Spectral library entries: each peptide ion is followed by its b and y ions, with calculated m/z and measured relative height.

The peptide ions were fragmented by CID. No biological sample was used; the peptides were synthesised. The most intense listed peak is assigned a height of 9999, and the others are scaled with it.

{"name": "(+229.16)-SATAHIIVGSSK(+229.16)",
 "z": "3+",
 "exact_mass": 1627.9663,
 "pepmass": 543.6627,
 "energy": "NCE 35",
 "mass": [349.1952, 376.2757, 405.7372, 410.2605, 462.2792, 463.3078, 466.8026, 511.8134, 535.3320, 550.3398, 560.3242, 570.8505, 583.8402, 607.3613, 627.3562, 656.8929, 697.3831, 706.4297, 810.4671, 819.5137, 932.5978],
 "intensity": [3200, 1500, 7499, 200, 9999, 1899, 300, 9901, 600, 1600, 700, 500, 1000, 6401, 600, 200, 800, 3701, 200, 1800, 300],
 "annotation": ["b5++", "y1+", "b6++", "y6++", "b7++", "y2+", "y7++", "b8++", "y8++", "y3+", "b4+", "y9++", "b10++", "y4+", "b11++", "y11++", "b5+", "y5+", "b6+", "y6+", "y7+"]}

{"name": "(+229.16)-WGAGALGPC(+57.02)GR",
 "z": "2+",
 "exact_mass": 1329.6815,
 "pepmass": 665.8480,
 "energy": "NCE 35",
 "mass": [232.1404, 273.6263, 392.1711, 416.2495, 429.7162, 473.2710, 489.2238, 544.3081, 546.2453, 601.3296, 659.3293, 672.3667, 730.3665, 785.4507, 787.3879, 842.4722, 858.4250, 915.4465, 1099.5557, 1156.5770],
 "intensity": [200, 100, 200, 3300, 200, 2199, 1100, 3000, 3501, 3501, 1400, 3899, 1200, 7001, 3701, 5297, 2199, 9999, 700, 1200],
 "annotation": ["y2+", "y5++", "y3+", "b1+", "y9++", "b2+", "y4+", "b3+", "y5+", "b4+", "y6+", "b5+", "y7+", "b6+", "y8+", "b7+", "y9+", "y10+", "b9+", "b10+"]}

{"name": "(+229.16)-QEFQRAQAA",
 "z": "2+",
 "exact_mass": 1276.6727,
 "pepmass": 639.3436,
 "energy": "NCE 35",
 "mass": [289.1506, 322.6774, 358.2288, 360.1878, 396.2116, 459.7534, 460.7329, 487.2714, 495.2719, 516.2889, 559.3012, 594.8198, 634.3398, 644.3475, 762.3984, 791.4158, 918.4995, 920.4584, 989.5366],
 "intensity": [200, 100, 2400, 200, 100, 3999, 2700, 8197, 1400, 1200, 9999, 8500, 900, 300, 3000, 4699, 300, 3601, 300],
 "annotation": ["y3+", "y6++", "b1+", "y4+", "y7++", "b5++", "y8++", "b2+", "b6++", "y5+", "b7++", "b8++", "b3+", "y6+", "b4+", "y7+", "b5+", "y8+", "b6+"]}

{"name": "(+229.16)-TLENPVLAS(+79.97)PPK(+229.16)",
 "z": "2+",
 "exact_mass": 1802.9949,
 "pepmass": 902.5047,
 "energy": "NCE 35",
 "mass": [376.2757, 444.3019, 473.3285, 570.3813, 573.3445, 687.3875, 737.3796, 784.4402, 808.4167, 883.5087, 996.5927, 1020.5692, 1067.6299],
 "intensity": [1200, 200, 300, 1600, 200, 300, 100, 100, 9999, 200, 200, 100, 200],
 "annotation": ["y1+", "b2+", "y2+", "y3+", "b3+", "b4+", "y4+", "b5+", "y5+", "b6+", "b7+", "y7+", "b8+"]}

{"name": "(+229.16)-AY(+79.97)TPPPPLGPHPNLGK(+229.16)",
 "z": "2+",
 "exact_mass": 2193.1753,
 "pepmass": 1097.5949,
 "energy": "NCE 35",
 "mass": [376.2757, 544.2370, 645.2847, 678.4035, 742.3374, 757.4769, 775.4562, 894.5359, 991.5886, 1033.4957, 1048.6101, 1146.5798, 1203.6012, 1258.7469, 1355.7997, 1437.7129, 1452.8524, 1549.9053],
 "intensity": [100, 200, 500, 100, 100, 800, 400, 100, 300, 700, 9999, 500, 300, 200, 400, 500, 300, 1600],
 "annotation": ["y1+", "b2+", "b3+", "y11++", "b4+", "y5+", "y13++", "y6+", "y7+", "b7+", "y8+", "b8+", "b9+", "y10+", "y11+", "b11+", "y12+", "y13+"]}

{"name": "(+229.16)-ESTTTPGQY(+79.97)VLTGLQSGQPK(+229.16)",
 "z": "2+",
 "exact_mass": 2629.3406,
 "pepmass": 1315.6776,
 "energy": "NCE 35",
 "mass": [376.2757, 446.2448, 473.3285, 547.2925, 601.3871, 629.3718, 648.3402, 658.4086, 745.4406, 749.3879, 846.4406, 873.4991, 892.9609, 903.4621, 941.4873, 986.5832, 992.0111, 1031.5206, 1042.5349, 1043.6046, 1093.0588, 1136.5748, 1144.6523, 1257.7365, 1274.5503, 1356.8048, 1373.6188, 1486.7028, 1587.7505, 1599.8345, 1727.8931, 1757.8560, 1784.9146, 1881.9673, 1885.9146, 1972.9467, 1983.0150],
 "intensity": [400, 300, 3401, 1000, 400, 200, 1500, 700, 700, 4499, 400, 1700, 300, 900, 500, 700, 400, 1600, 600, 3300, 700, 400, 3000, 9999, 1300, 1000, 1300, 1300, 200, 600, 400, 900, 1500, 3798, 500, 100, 200],
 "annotation": ["y1+", "b2+", "y2+", "b3+", "y3+", "y10++", "b4+", "y4+", "y5+", "b5+", "b6+", "y6+", "y14++", "b7+", "y15++", "y7+", "y16++", "b8+", "y17++", "y8+", "y18++", "y19++", "y9+", "y10+", "b9+", "y11+", "b10+", "b11+", "b12+", "y12+", "y13+", "b14+", "y14+", "y15+", "b15+", "b16+", "y16+"]}

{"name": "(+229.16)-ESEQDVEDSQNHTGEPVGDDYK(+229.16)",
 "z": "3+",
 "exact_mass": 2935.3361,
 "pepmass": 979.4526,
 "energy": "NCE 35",
 "mass": [359.2128, 376.2757, 446.2448, 539.3391, 575.2874, 576.2927, 604.8035, 654.3660, 655.3273, 703.3460, 723.8568, 769.3929, 780.8782, 814.3553, 818.3729, 826.4144, 844.9075, 864.8792, 888.4235, 893.3899, 917.4413, 925.4828, 945.9370, 957.9112, 1006.4376, 1010.4583, 1022.5356, 1046.4840, 1055.9718, 1059.9926, 1084.4825, 1117.5060, 1141.9960, 1151.5781, 1161.5109, 1199.5094, 1208.5996, 1248.5430, 1281.0411, 1289.5725, 1309.6473, 1376.6014, 1490.6444, 1688.8077, 1728.7510],
 "intensity": [147, 1030, 2206, 4853, 735, 1765, 5883, 2793, 588, 882, 1471, 441, 735, 735, 3235, 3235, 294, 3676, 2646, 735, 3088, 1617, 882, 9999, 441, 294, 9262, 1471, 1030, 2206, 441, 1177, 1471, 882, 3969, 3235, 2646, 441, 294, 735, 1323, 1030, 1177, 147, 147],
 "annotation": ["b1+", "y1+", "b2+", "y2+", "b3+", "y8++", "y9++", "y3+", "y10++", "b4+", "y11++", "y4+", "y12++", "b12++", "b5+", "y5+", "y13++", "b13++", "y14++", "b14++", "b6+", "y6+", "y15++", "b15++", "b16++", "y16++", "y7+", "b7+", "b17++", "y17++", "b18++", "y18++", "b19++", "y8+", "b8+", "b20++", "y9+", "b9+", "b21++", "y21++", "y10+", "b10+", "b11+", "y13+", "b13+"]}

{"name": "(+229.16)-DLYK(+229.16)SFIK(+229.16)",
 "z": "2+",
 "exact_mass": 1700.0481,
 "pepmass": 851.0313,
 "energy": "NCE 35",
 "mass": [345.1971, 376.2757, 458.2812, 489.3598, 489.8049, 533.3209, 540.8627, 606.8551, 621.3445, 622.3943, 636.4282, 663.3971, 678.9364, 723.4603, 978.6024, 1065.6345, 1080.7181, 1212.7029, 1243.7815, 1325.7870, 1356.8655],
 "intensity": [1300, 3300, 700, 1000, 400, 200, 300, 800, 700, 1000, 900, 1200, 9999, 1600, 1000, 400, 800, 800, 600, 1300, 800],
 "annotation": ["b1+", "y1+", "b2+", "y2+", "b4++", "b5++", "y5++", "b6++", "b3+", "y6++", "y3+", "b7++", "y7++", "y4+", "b4+", "b5+", "y5+", "b6+", "y6+", "b7+", "y7+"]}

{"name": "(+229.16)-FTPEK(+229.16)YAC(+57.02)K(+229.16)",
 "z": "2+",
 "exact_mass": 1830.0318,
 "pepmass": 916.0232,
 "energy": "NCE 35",
 "mass": [376.2757, 377.2386, 478.2863, 531.3234, 536.3064, 564.3360, 575.3391, 607.3435, 612.8551, 628.8573, 648.3737, 677.3837, 704.3817, 728.3890, 770.4068, 1061.6395, 1127.6647, 1224.7029, 1256.7073, 1295.7400, 1353.7601, 1454.8077, 1455.7706],
 "intensity": [1800, 3300, 3501, 500, 2400, 3000, 100, 2199, 600, 300, 800, 7699, 2300, 7499, 3999, 1999, 3401, 1999, 600, 2199, 9999, 3401, 2900],
 "annotation": ["y1+", "b1+", "b2+", "b5++", "y2+", "y5++", "b3+", "y3+", "b6++", "y6++", "b7++", "y7++", "b4+", "b8++", "y4+", "b5+", "y5+", "b6+", "y6+", "b7+", "y7+", "y8+", "b8+"]}

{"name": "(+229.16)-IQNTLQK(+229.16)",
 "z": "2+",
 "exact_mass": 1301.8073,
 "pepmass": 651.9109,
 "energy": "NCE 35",
 "mass": [343.2543, 359.7367, 376.2757, 416.7581, 471.3128, 480.7874, 504.3343, 585.3558, 617.4184, 686.4034, 718.4661, 799.4875, 832.5090, 927.5461, 960.5676],
 "intensity": [5000, 700, 5400, 100, 3300, 100, 4199, 2600, 3501, 2600, 3000, 3200, 5497, 5600, 9999],
 "annotation": ["b1+", "y4++", "y1+", "y5++", "b2+", "y6++", "y2+", "b3+", "y3+", "b4+", "y4+", "b5+", "y5+", "b6+", "y6+"]}

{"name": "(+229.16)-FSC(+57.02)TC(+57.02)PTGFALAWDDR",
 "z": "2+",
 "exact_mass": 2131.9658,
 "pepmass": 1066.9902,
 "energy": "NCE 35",
 "mass": [377.2386, 464.2707, 591.2521, 624.3013, 662.2892, 725.3490, 775.3734, 846.4105, 885.3796, 982.4324, 993.4789, 1050.5004, 1083.4801, 1140.5016, 1248.6007, 1287.5699, 1358.6071, 1408.6315, 1471.6912, 1509.6791, 1542.7283, 1669.7097, 1728.8075, 1756.7418, 1843.8345, 1958.8615],
 "intensity": [2500, 2500, 1250, 2500, 2500, 2500, 2500, 3750, 6249, 1250, 2500, 2500, 1250, 1250, 9999, 3750, 3750, 2500, 3750, 1250, 3750, 1250, 1250, 3750, 5000, 5000],
 "annotation": ["b1+", "b2+", "y4+", "b3+", "y5+", "b4+", "y6+", "y7+", "b5+", "b6+", "y8+", "y9+", "b7+", "b8+", "y11+", "b9+", "b10+", "y12+", "b11+", "y13+", "b12+", "y14+", "b13+", "y15+", "b14+", "b15+"]}

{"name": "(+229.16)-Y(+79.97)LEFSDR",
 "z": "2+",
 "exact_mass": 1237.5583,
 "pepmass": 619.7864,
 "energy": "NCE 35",
 "mass": [175.1190, 290.1459, 377.1779, 473.1999, 524.2463, 586.2839, 653.2889, 715.3265, 766.3730, 862.3950, 949.4269, 1064.4539],
 "intensity": [800, 700, 1999, 1600, 6899, 1600, 500, 8798, 1200, 4499, 600, 9999],
 "annotation": ["y1+", "y2+", "y3+", "b1+", "y4+", "b2+", "y5+", "b3+", "y6+", "b4+", "b5+", "b6+"]}

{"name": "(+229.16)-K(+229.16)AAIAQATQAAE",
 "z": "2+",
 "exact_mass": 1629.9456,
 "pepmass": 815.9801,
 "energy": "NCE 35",
 "mass": [521.3447, 556.8632, 587.4281, 607.3871, 658.4652, 671.4164, 706.9349, 718.3366, 729.5023, 742.4535, 842.5864, 913.6235, 1041.6821, 1112.7192, 1213.7668],
 "intensity": [810, 1351, 270, 1621, 270, 5405, 9999, 270, 540, 7294, 810, 540, 540, 810, 540],
 "annotation": ["b6++", "b7++", "b1+", "b8++", "b2+", "b9++", "b10++", "y7+", "b3+", "b11++", "b4+", "b5+", "b6+", "b7+", "b8+"]}